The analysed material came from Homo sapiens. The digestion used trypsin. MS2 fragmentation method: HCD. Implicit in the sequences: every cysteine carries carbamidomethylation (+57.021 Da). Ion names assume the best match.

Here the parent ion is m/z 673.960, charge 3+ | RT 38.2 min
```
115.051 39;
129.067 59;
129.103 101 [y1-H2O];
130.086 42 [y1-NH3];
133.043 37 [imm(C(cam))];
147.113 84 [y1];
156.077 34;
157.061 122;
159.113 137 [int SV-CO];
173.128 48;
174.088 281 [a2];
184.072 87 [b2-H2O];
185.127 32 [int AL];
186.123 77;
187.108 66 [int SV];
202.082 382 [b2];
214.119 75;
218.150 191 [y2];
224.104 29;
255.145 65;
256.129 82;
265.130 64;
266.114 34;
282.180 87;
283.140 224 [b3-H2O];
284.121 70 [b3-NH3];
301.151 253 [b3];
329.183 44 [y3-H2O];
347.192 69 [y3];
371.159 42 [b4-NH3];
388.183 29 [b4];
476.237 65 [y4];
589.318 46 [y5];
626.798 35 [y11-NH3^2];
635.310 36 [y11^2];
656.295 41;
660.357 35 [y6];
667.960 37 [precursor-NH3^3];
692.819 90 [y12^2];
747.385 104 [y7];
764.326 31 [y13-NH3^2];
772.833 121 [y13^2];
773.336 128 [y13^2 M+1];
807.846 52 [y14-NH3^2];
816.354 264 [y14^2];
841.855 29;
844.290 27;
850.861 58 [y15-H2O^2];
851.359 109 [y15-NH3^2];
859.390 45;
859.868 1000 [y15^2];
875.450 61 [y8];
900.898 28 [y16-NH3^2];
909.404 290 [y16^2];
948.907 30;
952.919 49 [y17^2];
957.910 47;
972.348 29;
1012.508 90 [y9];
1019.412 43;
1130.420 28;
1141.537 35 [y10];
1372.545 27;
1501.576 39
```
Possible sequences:
  NSVSSCDQEHQSALEEAK via the M+1 peak 90%
Chemical formula: C79H127N25O35S
Calculated monoisotopic mass: 2017.8647 Da
Species: Homo sapiens
Precursor neutral mass: 2018.858 Da (M+1 peak)
Residues whose order the peaks leave open: none